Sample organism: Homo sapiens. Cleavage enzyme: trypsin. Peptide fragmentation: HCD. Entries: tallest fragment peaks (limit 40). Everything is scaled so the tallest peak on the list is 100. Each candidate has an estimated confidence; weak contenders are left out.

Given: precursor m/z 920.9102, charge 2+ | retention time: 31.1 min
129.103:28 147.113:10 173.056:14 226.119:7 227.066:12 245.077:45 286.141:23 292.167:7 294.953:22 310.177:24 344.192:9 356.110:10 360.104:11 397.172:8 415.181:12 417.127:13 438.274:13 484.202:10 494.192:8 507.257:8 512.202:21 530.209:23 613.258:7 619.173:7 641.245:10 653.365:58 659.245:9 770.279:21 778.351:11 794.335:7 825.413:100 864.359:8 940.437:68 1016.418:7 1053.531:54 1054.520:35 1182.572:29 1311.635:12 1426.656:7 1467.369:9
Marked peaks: [(147.113, "y1 +K"), (310.177, "y2 +Y"), (438.274, "y3 +K"), (653.365, "y5 +TN"), (825.413, "y7 +GD"), (940.437, "y8 +D"), (1053.531, "y9 +I"), (1182.572, "y10 +E"), (1426.656, "y12 +DE"), (778.351, "y13 2+ +E"), (864.359, "y15 2+ +GD"), (286.141, "b3 +LGD"), (415.181, "b4 +E"), (530.209, "b5 +D"), (659.245, "b6 +E"), (1016.418, "b9 +EID"), (129.103, "y1-H2O"), (292.167, "y2-H2O"), (397.172, "b4-H2O"), (512.202, "b5-H2O"), (641.245, "b6-H2O"), (770.279, "b7-H2O"), (173.056, "int(GD)"), (227.066, "int(DE-H2O)"), (245.077, "int(DE)"), (344.192, "int(TNK)"), (360.104, "int(DED)"), (417.127, "int(GDED)"), (507.257, "int(TNKY)")]
Rank 1: LGDEDEEIDGDTNKYK
Reliability: 99%
Modifications: none | Theoretical neutral mass: 1839.8010 Da | Precursor error: +2.6 ppm | Share of listed intensity explained: 83% | Protein: DNA polymerase alpha catalytic subunit (POLA1, P09884) | Precursor neutral mass: 1839.806 Da